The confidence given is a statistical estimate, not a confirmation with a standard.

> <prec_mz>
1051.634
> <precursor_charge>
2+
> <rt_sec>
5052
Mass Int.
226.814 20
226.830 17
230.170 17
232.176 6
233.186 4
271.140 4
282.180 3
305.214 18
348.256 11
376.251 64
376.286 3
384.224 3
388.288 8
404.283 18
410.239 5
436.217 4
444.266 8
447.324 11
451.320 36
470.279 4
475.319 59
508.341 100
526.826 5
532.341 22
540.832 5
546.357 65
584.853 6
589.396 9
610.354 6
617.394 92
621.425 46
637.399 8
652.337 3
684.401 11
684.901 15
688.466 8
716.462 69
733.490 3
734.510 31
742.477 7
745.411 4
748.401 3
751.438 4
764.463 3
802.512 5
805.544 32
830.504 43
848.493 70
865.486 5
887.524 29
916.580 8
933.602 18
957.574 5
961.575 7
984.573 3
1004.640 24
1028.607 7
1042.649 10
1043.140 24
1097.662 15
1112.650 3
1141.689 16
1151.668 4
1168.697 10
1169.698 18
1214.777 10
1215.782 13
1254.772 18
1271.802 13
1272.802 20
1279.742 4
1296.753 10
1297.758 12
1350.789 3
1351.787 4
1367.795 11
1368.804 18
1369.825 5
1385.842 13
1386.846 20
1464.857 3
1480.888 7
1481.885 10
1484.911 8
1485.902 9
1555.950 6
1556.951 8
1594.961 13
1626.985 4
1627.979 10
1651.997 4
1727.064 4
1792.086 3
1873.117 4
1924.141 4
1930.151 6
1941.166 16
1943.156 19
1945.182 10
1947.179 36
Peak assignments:
- whole tag, 305.214
- a1, 376.286
- b1, 404.283
- y1, 451.320
- b2, 532.341
- y2, 637.399
- b4, 742.477
- y3, 751.438
- y4, 848.493
- b6, 957.574
- y5, 961.575
- b7, 1028.607
- b8, 1141.689
- b9, 1254.772
Putative peptide: (tmtpro)-VQPINTALIPNWK(tmtpro), near certain
Mods: a TMTpro tag on the N-terminus and a TMTpro tag on K13; Chemical formula: C86[13C]14H162N20[15N]4O24; Explained intensity: 15%; Bond coverage: 10 of 12; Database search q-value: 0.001; Measured neutral mass: 2101.253 Da; Order taken from the database: P3-I4, N5-T6
Looks chimeric with: (tmtpro)-AVAAVNGPIAQALIGK(tmtpro) (2+), giving b2 475.319, y2 508.341, b3 546.357, b4 617.394, y3 621.425, b5 716.462, y4 734.510, y5 805.544, b6 830.504, b7 887.524, y6 933.602, b8 984.573, y7 1004.640, b9 1097.662, b10 1168.697, y9 1214.777, y10 1271.802, b11 1296.753, b12 1367.795, y11 1385.842, b13 1480.888, y12 1484.911, y13 1555.950, y14 1626.985

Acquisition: Digestion enzyme: trypsin. The instrument used was Orbitrap Fusion Lumos.